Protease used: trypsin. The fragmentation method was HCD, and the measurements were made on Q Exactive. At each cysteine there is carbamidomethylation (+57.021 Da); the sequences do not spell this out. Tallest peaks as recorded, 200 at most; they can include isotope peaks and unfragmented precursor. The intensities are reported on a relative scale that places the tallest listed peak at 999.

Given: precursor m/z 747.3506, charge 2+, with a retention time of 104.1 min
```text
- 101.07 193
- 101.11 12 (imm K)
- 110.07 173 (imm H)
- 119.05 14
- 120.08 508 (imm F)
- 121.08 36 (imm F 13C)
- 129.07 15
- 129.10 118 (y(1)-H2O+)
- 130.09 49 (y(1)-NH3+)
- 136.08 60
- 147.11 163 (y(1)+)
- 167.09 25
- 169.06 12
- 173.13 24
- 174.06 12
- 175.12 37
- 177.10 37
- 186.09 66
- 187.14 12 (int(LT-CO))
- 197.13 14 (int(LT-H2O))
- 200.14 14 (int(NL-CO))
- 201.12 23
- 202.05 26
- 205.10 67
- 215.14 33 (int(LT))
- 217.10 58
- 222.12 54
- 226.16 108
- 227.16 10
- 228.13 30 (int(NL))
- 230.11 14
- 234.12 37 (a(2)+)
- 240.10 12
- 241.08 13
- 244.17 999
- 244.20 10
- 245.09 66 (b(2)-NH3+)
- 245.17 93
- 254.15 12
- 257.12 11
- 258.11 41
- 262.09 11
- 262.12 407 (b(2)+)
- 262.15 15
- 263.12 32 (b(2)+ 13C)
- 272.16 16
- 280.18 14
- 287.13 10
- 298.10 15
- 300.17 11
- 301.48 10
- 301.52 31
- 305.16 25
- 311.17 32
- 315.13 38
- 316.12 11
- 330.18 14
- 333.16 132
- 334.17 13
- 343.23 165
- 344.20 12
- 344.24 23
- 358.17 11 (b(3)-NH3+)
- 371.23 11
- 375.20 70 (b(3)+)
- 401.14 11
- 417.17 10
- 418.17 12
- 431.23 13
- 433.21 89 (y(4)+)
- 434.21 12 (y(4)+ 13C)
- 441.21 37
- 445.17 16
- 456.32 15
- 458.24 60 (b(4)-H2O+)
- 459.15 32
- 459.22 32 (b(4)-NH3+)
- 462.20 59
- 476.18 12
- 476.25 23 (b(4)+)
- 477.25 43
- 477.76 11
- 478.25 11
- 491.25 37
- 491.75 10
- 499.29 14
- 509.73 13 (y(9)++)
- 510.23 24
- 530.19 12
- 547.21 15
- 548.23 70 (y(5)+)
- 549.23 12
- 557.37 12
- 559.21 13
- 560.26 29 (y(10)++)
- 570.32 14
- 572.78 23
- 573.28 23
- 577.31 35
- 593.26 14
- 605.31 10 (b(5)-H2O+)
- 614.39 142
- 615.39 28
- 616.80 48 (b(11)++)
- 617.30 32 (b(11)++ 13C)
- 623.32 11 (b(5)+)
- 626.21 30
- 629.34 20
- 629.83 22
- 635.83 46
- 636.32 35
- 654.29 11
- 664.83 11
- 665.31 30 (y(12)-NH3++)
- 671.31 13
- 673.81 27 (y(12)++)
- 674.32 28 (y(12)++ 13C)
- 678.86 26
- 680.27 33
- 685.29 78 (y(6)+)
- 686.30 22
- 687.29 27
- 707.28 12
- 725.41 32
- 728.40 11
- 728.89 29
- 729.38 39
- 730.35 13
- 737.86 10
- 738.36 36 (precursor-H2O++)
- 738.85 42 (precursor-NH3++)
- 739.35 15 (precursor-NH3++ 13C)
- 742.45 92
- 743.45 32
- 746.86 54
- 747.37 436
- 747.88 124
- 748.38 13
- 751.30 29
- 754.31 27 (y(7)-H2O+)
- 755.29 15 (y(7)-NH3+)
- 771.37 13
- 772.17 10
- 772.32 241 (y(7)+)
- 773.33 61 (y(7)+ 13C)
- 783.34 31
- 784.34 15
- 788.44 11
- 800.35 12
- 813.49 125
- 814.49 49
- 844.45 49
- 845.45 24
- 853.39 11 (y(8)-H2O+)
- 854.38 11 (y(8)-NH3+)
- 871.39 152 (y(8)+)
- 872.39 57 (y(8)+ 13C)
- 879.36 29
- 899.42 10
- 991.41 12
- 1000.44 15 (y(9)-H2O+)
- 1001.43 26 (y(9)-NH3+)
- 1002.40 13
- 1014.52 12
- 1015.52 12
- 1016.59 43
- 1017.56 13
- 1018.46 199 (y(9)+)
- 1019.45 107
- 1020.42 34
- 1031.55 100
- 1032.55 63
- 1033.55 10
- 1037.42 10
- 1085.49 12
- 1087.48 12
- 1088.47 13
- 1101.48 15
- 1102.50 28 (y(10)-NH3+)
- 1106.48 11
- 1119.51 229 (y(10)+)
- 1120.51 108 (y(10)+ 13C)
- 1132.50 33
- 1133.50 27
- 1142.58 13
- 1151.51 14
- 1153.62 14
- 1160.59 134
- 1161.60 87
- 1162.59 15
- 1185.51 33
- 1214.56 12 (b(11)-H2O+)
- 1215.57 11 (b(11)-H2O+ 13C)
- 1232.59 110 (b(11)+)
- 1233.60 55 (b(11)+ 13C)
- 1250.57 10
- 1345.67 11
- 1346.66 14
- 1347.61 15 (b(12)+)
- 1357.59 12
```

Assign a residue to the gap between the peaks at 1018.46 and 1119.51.
The gap is 101.05, which matches threonine (T), residue mass 101.05.

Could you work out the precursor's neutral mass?
Take the m/z, subtract 1.00728, multiply what remains by 2, and you get 1492.687 Da.

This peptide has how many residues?
Residue count: 13.

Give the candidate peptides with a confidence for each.
FNLTFVSHDGNDK (confidence 0.90)